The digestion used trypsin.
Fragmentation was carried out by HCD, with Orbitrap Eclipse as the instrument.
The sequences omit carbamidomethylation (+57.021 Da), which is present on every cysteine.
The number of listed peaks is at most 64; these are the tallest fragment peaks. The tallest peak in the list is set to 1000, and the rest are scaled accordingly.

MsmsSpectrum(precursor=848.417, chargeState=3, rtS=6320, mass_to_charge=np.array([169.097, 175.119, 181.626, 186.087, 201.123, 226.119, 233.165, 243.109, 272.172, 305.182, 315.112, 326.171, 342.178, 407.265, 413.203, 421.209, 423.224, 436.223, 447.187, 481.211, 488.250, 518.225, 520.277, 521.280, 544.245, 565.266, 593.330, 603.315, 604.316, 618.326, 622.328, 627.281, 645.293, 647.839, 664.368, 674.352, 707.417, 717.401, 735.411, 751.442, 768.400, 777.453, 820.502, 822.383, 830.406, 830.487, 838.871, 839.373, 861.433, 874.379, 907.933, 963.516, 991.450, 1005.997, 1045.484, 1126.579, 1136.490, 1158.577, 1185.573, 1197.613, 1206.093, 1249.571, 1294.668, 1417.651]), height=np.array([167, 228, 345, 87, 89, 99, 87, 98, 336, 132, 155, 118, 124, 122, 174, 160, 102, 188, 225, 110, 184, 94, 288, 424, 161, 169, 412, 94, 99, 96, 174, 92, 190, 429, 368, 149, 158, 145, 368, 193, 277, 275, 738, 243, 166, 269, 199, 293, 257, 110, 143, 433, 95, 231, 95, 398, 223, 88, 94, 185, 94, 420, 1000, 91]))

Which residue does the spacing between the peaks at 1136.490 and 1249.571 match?
gap=113.081; residue=leucine or isoleucine (L/I); residue mass=113.084

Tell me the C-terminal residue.
Lysine (K).

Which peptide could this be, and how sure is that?
GQGVYLGM[Oxidation]PGCLPAYDALAGEFIK
Reliability: confident, 99%
Lower-ranked matches: none in contention

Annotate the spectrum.
b2 (186.087); b3 (243.109); int(PGC) (315.112); b4 (342.178); y3 (407.265); int(PAYD) (447.187); int(YLGM[Oxidation]) (481.211); int(PAYDA) (518.225); y5 (593.330); b6 (618.326); y12 2+ (647.839); y6 (664.368); y7 (777.453); b8 (822.383); y16 2+ (861.433); y9 (963.516); y10 (1126.579); b11 (1136.490); b12-CH4SO (1185.573); y11 (1197.613); b12 (1249.571); y12 (1294.668); b14 (1417.651)